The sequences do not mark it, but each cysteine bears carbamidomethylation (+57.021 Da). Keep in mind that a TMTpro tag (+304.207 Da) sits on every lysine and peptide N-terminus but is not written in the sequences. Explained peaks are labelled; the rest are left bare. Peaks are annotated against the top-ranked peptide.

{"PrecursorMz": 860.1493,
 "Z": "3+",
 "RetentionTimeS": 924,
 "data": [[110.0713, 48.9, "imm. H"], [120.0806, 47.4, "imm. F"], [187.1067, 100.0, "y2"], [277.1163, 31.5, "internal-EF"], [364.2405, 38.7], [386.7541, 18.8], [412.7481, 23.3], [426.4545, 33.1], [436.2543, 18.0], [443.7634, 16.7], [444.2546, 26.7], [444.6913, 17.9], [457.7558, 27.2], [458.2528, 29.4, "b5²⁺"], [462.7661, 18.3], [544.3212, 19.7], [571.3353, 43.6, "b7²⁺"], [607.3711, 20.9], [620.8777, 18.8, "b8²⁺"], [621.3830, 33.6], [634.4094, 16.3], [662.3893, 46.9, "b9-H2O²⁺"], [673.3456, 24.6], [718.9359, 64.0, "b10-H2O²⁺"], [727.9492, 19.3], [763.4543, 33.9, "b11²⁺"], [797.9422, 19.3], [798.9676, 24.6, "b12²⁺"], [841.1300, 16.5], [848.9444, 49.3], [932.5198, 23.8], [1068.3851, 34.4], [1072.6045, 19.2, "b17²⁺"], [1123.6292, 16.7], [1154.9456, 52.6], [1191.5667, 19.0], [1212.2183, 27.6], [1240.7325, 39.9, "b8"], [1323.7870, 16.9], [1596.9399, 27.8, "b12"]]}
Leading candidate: LLSHCLLVTLAAHLPAEFTPA, probability 75%

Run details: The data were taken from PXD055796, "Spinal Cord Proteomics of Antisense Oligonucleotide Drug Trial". Species of origin: Homo sapiens. Sample details: run type: fraction series; material: spinal cord tissue; extract: high-pH reversed-phase peptide fraction; fraction: 49. The digestion used trypsin. How were the spectra acquired? On Orbitrap Astral, using HCD.